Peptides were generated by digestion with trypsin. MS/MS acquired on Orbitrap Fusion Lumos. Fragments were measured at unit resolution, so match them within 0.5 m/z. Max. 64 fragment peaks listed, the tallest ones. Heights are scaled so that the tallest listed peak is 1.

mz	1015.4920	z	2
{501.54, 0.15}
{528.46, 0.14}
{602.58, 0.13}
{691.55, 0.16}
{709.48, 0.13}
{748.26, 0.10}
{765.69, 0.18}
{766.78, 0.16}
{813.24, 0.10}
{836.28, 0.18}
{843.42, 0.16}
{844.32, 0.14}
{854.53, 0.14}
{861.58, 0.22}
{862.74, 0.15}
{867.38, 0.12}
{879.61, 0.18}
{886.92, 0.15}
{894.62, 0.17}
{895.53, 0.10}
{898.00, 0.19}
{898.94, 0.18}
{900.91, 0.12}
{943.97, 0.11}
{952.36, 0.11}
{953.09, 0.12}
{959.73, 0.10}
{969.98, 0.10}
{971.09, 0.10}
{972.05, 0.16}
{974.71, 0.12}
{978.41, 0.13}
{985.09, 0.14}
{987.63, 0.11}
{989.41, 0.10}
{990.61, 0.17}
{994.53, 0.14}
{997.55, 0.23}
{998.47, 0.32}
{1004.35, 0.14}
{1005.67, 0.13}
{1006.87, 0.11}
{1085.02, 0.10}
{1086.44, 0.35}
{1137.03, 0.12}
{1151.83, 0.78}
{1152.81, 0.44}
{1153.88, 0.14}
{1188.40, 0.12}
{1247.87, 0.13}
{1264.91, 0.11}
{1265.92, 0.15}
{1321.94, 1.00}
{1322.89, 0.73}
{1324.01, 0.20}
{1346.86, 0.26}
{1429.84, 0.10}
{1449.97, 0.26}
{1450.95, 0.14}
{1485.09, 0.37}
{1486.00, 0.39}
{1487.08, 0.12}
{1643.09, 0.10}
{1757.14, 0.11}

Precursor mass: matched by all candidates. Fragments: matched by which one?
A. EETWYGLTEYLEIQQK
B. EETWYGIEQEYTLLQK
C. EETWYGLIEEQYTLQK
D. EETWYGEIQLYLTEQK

Option: B; peptide: EETWYGIEQEYTLLQK. Matched b and y ions: 9 for A, 15 for B, 10 for C and 9 for D.

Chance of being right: 0.99
Fragment matches: y4 = 501.54 | b4-H2O = 528.46 | y5 = 602.58 | b5-H2O = 691.55 | b5 = 709.48 | y6 = 765.69 | y13²⁺ = 836.28 | b7-H2O = 861.58 | b7-H2O isotope = 862.74 | b7 = 879.61 | y14²⁺ = 886.92 | y7 = 894.62 | y7 isotope = 895.53 | b8-H2O = 990.61 | y9 = 1151.83 | y9 isotope = 1152.81 | y10 = 1264.91 | y11 = 1321.94 | y11 isotope = 1322.89 | y12 = 1485.09 | y12 isotope = 1486.00